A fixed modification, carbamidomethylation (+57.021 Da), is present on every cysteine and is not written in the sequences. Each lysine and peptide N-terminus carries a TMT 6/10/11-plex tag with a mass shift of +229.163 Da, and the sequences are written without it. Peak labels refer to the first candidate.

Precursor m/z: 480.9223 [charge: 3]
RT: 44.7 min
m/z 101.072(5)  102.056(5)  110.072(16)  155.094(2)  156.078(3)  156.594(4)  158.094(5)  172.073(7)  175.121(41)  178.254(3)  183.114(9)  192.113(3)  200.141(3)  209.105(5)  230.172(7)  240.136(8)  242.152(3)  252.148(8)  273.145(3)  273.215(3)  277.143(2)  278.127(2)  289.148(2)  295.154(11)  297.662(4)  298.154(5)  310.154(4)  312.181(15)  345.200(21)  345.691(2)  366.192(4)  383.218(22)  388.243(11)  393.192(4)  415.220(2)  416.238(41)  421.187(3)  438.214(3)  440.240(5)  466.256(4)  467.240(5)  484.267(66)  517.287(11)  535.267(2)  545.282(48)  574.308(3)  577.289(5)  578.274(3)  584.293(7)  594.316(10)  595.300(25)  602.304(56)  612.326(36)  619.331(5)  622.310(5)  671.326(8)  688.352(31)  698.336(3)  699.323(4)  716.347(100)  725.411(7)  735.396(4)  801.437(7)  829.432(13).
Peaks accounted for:
175.121: y1
312.181: y2
156.594: y2++
383.218: y3
192.113: y3++
484.267: y4
612.326: y5
725.411: y6
345.200: b1
416.238: b2
545.282: b3
602.304: b4
716.347: b5
829.432: b6
158.094: y1-NH3
295.154: y2-NH3
366.192: y3-NH3
466.256: y4-H2O
467.240: y4-NH3
594.316: y5-H2O
595.300: y5-NH3
297.662: y5-H2O++
298.154: y5-NH3++
584.293: b4-H2O
698.336: b5-H2O
699.323: b5-NH3
388.243: a2
517.287: a3
574.308: a4
688.352: a5
801.437: a6
172.073: internal GN
209.105: internal AH
242.152: internal LQ
310.154: internal TAH
438.214: internal QTAH
101.072: immonium Q
102.056: immonium E
110.072: immonium H
230.172: intact tag
Top candidate: DAEGNLQTAHR (confidence 99%)
Modifications: only the fixed ones
Formula: C56[13C]4H98N19[15N]O21
Matched intensity: 87%
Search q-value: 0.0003
Observed mass: 1439.745 Da

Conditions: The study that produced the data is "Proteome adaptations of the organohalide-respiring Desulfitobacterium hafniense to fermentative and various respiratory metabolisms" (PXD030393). The specimen is from Desulfitobacterium hafniense DCB-2. Experimental condition: strain: DCB-2; material: cells; extract: OFF-Gel peptide fraction; fraction: 05. Peptides were produced with trypsin as the protease. The peptide ions were fragmented by HCD; the mass spectrometer was Orbitrap Fusion Lumos.